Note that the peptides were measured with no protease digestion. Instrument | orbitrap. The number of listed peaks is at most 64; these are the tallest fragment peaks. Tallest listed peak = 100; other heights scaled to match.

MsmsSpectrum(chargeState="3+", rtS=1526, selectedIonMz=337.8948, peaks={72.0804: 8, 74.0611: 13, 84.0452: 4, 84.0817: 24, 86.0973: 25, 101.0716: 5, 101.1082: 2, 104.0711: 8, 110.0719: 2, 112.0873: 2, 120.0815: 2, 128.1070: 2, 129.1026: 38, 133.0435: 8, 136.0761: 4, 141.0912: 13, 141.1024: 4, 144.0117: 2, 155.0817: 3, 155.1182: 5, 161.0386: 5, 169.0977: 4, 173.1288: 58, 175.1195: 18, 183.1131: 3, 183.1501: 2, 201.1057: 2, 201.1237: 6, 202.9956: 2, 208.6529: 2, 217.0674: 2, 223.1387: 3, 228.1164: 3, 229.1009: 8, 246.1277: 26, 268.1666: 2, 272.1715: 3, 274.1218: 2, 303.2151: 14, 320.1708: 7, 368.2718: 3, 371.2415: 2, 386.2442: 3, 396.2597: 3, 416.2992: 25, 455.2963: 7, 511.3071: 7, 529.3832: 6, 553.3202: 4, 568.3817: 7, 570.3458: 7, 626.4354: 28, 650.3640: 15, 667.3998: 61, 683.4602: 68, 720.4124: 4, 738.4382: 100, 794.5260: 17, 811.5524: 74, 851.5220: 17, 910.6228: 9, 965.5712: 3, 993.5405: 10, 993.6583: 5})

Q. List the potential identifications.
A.
1. TVKGPILKR - almost certain, 99%

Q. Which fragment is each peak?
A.
mz,ion
72.0804,Imm-V
74.0611,a1+
84.0817,Imm-K-NH3
86.0973,Imm-L/I
101.1082,Imm-K
112.0873,Imm-R-NH3
155.0817,int GP
173.1288,a2+
175.1195,y1+
183.1131,b2-H2O+
201.1237,b2+
208.6529,y3++
268.1666,int GPI
303.2151,y2+
386.2442,b4+
396.2597,int KGPI
416.2992,y3+
529.3832,y4+
626.4354,y5+
683.4602,y6+
794.5260,y7-NH3+
811.5524,y7+
910.6228,y8+

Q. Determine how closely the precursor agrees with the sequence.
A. Theoretical m/z 337.8940; mass error +2.5 ppm.